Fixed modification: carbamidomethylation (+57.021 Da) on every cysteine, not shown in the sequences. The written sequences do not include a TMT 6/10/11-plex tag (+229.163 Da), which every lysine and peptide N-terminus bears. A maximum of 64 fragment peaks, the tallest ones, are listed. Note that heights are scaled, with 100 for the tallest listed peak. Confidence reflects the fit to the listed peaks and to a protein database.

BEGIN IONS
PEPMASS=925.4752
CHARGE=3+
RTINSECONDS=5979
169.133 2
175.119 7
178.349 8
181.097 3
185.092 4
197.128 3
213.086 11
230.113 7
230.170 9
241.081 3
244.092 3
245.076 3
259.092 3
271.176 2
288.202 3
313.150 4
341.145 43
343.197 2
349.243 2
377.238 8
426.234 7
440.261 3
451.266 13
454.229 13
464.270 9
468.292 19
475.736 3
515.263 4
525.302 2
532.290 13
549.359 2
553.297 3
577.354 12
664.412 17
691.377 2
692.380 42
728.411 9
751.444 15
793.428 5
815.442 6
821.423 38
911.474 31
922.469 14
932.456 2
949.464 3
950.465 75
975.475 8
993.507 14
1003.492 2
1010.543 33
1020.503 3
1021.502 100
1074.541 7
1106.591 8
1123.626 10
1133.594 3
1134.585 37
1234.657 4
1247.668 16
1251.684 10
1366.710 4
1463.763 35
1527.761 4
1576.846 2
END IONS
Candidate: FSLDEEAILPDQIVCSPVPM[Oxidation]LR
Certainty: 99%
Chemical formula: C120[13C]4H201N28[15N]O38S2 | Theoretical neutral mass: 2773.4233 Da | Precursor error: -7.0 ppm | Bonds covered: 16 of 21 | Protein match: 5'-3' exoribonuclease 2 (XRN2, Q9H0D6) | Position in protein: 722-743 | Species: Homo sapiens | Precursor neutral mass: 2773.404 Da | Residues the ladder does not order: P10-I13, P17-V18, P19-M20
Assigned peaks:
169.133 internal PV-CO
175.119 y1
185.092 internal SP
197.128 internal PV
213.086 internal PD
230.170 tag ion
241.081 internal EE-H2O
244.092 internal DQ
245.076 internal DE
259.092 internal EE
271.176 y2-NH3
288.202 y2
341.145 internal PDQ
349.243 a1
377.238 b1
454.229 internal LPDQ
464.270 b2
468.292 y4-CH4SO
515.263 y4-NH3
532.290 y4
549.359 a3
553.297 internal PDQIV
577.354 b3
664.412 y6-CH4SO
692.380 b4
728.411 y6
751.444 y7-CH4SO
793.428 a5
815.442 y7
821.423 b5
911.474 y8-CH4SO
922.469 a6
932.456 b6-H2O
950.465 b6
975.475 y8
993.507 a7
1003.492 b7-H2O
1010.543 y9-CH4SO
1021.502 b7
1074.541 y9
1106.591 a8
1123.626 y10-CH4SO
1134.585 b8
1247.668 b9
1251.684 y11-CH4SO
1366.710 y12-CH4SO
1463.763 y13-CH4SO
1527.761 y13
1576.846 y14-CH4SO

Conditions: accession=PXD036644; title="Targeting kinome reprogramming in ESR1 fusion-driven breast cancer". Species listed for the study: Homo sapiens and Mus musculus. Recorded for this sample: material: patient-derived xenograft tumor; clinical group: ER-positive breast cancer; fraction: 04. Digested with trypsin. The mass spectrometer used was LTQ Orbitrap, with HCD as the fragmentation method.